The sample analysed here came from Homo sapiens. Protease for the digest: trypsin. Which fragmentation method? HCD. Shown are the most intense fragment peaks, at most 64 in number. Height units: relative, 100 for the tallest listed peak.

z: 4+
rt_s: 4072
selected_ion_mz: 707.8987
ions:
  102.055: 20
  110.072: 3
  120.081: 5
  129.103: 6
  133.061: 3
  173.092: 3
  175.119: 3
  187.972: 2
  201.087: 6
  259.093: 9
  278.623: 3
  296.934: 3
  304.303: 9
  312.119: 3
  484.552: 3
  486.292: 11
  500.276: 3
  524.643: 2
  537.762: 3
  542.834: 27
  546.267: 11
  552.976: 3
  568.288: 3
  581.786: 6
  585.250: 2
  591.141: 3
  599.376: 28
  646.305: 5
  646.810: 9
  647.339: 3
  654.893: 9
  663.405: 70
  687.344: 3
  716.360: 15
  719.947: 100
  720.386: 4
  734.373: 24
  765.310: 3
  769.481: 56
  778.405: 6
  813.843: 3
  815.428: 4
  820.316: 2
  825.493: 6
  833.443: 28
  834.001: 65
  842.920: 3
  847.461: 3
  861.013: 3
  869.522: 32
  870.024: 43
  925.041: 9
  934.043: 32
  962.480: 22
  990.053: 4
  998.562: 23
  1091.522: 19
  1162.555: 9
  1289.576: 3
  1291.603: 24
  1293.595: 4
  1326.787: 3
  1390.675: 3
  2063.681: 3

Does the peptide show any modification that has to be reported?
No, none.

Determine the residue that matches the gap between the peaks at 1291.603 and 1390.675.
Observed difference: 99.072. Matching residue: valine (V). Residue mass: 99.068.

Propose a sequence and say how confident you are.
KLEEFSVEEAEVLQILTQVNVVRR, 99%

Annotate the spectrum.
m/z 102.055: immonium E
m/z 120.081: immonium F
m/z 173.092: EA-28 internal
m/z 175.119: y1
m/z 201.087: EA internal
m/z 259.093: EE internal
m/z 486.292: y8(2+)
m/z 500.276: b4
m/z 542.834: y9(2+)
m/z 546.267: b9(2+)
m/z 581.786: b10(2+)
m/z 599.376: y10(2+)
m/z 646.305: b11(2+)
m/z 647.339: b5
m/z 654.893: y11-17(2+)
m/z 663.405: y11(2+)
m/z 716.360: b6-18
m/z 719.947: y12(2+)
m/z 734.373: b6
m/z 769.481: y13(2+)
m/z 815.428: b7-18
m/z 825.493: y14-17(2+)
m/z 833.443: b7
m/z 834.001: y14(2+)
m/z 861.013: y15-17(2+)
m/z 869.522: y15(2+)
m/z 870.024: y15(2+)+i
m/z 925.041: y16-18(2+)
m/z 934.043: y16(2+)
m/z 962.480: b8
m/z 990.053: y17-17(2+)
m/z 998.562: y17(2+)
m/z 1091.522: b9
m/z 1162.555: b10
m/z 1291.603: b11
m/z 1390.675: b12

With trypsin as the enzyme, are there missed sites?
The number of missed sites is 2: after K1 and R23.

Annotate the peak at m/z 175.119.
The peak at m/z 175.119 is assigned to y1, which represents the last residue (R), charge 1+.

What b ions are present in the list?
b4, b5, b6, b7, b8, b9, b10, b11 and b12.